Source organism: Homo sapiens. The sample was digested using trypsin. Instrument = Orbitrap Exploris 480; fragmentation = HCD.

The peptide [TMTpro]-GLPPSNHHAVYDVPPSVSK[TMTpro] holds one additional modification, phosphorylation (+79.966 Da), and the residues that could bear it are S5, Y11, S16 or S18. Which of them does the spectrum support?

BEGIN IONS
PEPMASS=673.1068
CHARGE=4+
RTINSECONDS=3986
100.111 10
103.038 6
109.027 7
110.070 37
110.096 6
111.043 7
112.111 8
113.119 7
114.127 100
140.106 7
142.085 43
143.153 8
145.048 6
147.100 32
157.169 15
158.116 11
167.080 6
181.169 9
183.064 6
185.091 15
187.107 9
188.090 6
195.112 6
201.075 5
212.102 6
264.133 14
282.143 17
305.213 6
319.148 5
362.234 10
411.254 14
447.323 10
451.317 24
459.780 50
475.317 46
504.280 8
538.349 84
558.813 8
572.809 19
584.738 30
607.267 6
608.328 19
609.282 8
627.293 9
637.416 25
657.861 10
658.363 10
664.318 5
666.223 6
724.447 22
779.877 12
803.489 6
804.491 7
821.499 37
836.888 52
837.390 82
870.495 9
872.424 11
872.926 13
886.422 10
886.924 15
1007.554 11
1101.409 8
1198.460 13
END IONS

A modification at Y11 accounts for y6^2 at 459.780, y5 at 821.499 and b12^2 at 836.888, whereas one at S16 does not. The evidence from b8^2 at 572.809, b9^2 at 608.328 and b7 at 1007.554 fits Y11 and not S5. The observation of y6^2 at 459.780, y2 at 538.349 and b12^2 at 836.888 is consistent with Y11 and inconsistent with S18. Answer: Y11 ([TMTpro]-GLPPSNHHAVY[Phospho]DVPPSVSK[TMTpro]).

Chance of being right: 99%
Peak labels:
y1 451.317
y2 538.349
y3 637.416
y4 724.447
y5 821.499
y5^2 411.254
y6^2 459.780
b1 362.234
b2 475.317
b6 870.495
b7 1007.554
b7^2 504.280
b8^2 572.809
b9^2 608.328
b10^2 657.861
b12^2 836.888
b13^2 886.422
y5-H2O 803.489
a2 447.323
int. PS-H2O 167.080
int. PS 185.091
int. SV 187.107
int. PP 195.112
int. PPS-H2O 264.133
int. PPS 282.143
Imm-H 110.070
cleaved tag 305.213
b10^2 isotope 658.363
b12^2 isotope 837.390
b13^2 isotope 886.924